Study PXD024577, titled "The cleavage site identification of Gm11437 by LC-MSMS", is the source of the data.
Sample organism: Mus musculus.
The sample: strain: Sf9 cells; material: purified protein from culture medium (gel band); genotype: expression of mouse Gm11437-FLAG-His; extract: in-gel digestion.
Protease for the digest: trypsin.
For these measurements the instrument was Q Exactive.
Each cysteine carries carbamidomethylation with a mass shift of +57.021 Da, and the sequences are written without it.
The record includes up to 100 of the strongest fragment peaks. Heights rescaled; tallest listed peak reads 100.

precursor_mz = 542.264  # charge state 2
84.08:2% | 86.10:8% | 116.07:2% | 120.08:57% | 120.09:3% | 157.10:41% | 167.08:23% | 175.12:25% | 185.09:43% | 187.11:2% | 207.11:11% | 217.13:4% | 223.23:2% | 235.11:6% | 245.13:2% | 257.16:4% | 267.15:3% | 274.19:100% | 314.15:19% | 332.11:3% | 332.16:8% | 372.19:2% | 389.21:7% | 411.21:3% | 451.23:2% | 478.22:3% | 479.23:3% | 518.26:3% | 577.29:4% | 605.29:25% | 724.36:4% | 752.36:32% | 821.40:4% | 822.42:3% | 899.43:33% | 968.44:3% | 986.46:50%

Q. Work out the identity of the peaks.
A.
y1	175.12
y2	274.19
y3	389.21
y4	518.26
y5	605.29
y6	752.36
y7	899.43
y8	986.46
b2	185.09
b3	332.16
b4	479.23
y2-NH3	257.16
y3-NH3	372.19
y8-H2O	968.44
b2-H2O	167.08
b3-H2O	314.15
a2	157.10
a4	451.23
int SF-CO	207.11
int SF	235.11
int SED	332.11
imm. F	120.08

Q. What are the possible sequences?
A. PSFFSEDVR, 99%

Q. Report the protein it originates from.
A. Uncharacterized protein C17orf78 homolog (Gm11437, Q5QR91), residues 32 to 40.

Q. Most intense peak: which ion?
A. What appears at m/z 274.19 is y2, namely the last 2 residues (VR), charge 1+.

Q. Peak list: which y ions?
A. y1, y2, y3, y4, y5, y6, y7 and y8.

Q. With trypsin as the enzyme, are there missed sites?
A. Count: 0.